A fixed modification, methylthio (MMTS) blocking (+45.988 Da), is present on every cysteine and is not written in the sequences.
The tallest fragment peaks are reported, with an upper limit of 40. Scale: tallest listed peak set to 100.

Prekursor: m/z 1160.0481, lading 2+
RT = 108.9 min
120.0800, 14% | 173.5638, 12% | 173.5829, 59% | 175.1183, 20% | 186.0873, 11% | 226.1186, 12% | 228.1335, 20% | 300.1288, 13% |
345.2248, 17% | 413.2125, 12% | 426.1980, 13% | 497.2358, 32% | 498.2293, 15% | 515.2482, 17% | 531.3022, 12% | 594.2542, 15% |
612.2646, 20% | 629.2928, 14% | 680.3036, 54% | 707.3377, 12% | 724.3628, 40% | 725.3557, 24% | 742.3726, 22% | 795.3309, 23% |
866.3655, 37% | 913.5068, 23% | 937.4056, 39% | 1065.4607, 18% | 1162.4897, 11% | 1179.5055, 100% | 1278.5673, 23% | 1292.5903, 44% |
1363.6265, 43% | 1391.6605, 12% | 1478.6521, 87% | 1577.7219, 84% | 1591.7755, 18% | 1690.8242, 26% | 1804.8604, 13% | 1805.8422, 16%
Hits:
* ESLNANIVDAINQAADCWGIR (near certain, 99%)
Modified residues: only the fixed ones | Monoisotopic mass: 2318.0784 Da | Intensity explained: 79% | Bonds covered: 15 of 20 | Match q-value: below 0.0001 | From protein: Stomatin-like protein 2, mitochondrial (Stoml2, Q99JB2) | Residues: 151-171 | Measured neutral mass: 2318.082 Da | Residues whose order the peaks leave open: E1-A5, G19-I20
Fragment matches: y_1 175.12 | y_3 345.22 | y_4 531.30 | y_5 680.30 | y_6 795.33 | y_7 866.37 | y_8 937.41 | y_9 1065.46 | y_10 1179.51 | y_11 1292.59 | y_12 1363.63 | y_13 1478.65 | y_14 1577.72 | y_15 1690.82 | y_16 1804.86 | b_5 515.25 | b_6 629.29 | b_7 742.37 | y_10-17 1162.49 | b_4-18 426.20 | b_5-18 497.24 | b_6-17 612.26 | b_7-18 724.36 | b_7-17 725.36 | internal NA 186.09 | internal LN 228.13 | internal NAN 300.13 | internal LNAN 413.21

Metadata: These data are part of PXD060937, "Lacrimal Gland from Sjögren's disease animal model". Source organism: Mus musculus. Experimental condition: material: lacrimal gland; strain: BALB/c; health: healthy control; time: 38 weeks of age; extract: urea lysate, S-Trap tryptic digest. Cleavage enzyme: trypsin. The measurements used Orbitrap Fusion ETD as the mass spectrometer and HCD for fragmentation.